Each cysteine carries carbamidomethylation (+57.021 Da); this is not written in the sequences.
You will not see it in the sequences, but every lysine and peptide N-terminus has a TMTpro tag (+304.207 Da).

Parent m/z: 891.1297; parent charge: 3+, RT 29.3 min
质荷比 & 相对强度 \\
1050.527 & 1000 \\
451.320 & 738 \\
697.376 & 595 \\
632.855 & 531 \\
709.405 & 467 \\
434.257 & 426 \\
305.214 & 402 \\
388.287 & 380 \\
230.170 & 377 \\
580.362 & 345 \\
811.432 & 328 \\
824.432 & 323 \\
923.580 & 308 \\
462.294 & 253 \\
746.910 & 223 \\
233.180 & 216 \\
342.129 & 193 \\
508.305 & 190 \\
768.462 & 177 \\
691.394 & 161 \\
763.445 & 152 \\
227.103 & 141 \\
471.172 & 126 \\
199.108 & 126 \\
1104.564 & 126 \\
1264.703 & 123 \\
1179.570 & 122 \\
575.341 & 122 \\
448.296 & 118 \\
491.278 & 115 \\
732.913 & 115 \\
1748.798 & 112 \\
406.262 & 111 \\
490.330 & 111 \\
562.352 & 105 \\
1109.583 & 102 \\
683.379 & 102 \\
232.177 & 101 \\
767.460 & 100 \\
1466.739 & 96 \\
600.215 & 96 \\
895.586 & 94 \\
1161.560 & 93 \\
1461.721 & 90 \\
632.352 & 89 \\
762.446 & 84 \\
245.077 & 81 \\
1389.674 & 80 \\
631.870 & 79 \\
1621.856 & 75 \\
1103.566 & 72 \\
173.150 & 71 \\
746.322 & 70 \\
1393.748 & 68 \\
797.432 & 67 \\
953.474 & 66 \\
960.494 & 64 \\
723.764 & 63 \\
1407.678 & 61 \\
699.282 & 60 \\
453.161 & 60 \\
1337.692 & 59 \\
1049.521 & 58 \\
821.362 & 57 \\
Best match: EGKPEDEVEPEDEEK
Estimated confidence: 99%
Modified residues: only the fixed ones
Chemical formula: C96[13C]21H186N20[15N]6O43
Precursor error: -0.8 ppm
Cleavages seen: 13 of 14
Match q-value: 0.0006
Neutral mass: 2670.367 Da
What each peak is:
y(1) 451.32
y(2) 580.36
y(3) 709.41
y(4) 824.43
y(5) 953.47
y(6) 1050.53
y(7) 1179.57
y(9) 1407.68
y(12) 1748.80
b(1) 434.26
b(2) 491.28
b(3) 923.58
b(3)^2 462.29
b(5)^2 575.34
b(6) 1264.70
b(6)^2 632.86
b(7) 1393.75
b(7)^2 697.38
b(8)^2 746.91
b(9) 1621.86
b(9)^2 811.43
y(2)-H2O 562.35
y(3)-H2O 691.39
y(7)-H2O 1161.56
y(9)-H2O 1389.67
a(1) 406.26
a(3) 895.59
internal PE-CO 199.11
internal PE 227.10
internal ED 245.08
internal PED 342.13
internal PEDE 471.17
internal GK 490.33
internal PEDEE 600.22
internal PEDEVE 699.28
cleaved tag 305.21

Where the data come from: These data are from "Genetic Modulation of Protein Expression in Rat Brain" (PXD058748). Material from Rattus norvegicus was analysed. Recorded for this sample: material: whole brain. The protease here was trypsin. Mass spectrometer: Orbitrap Fusion. Fragmentation method: HCD.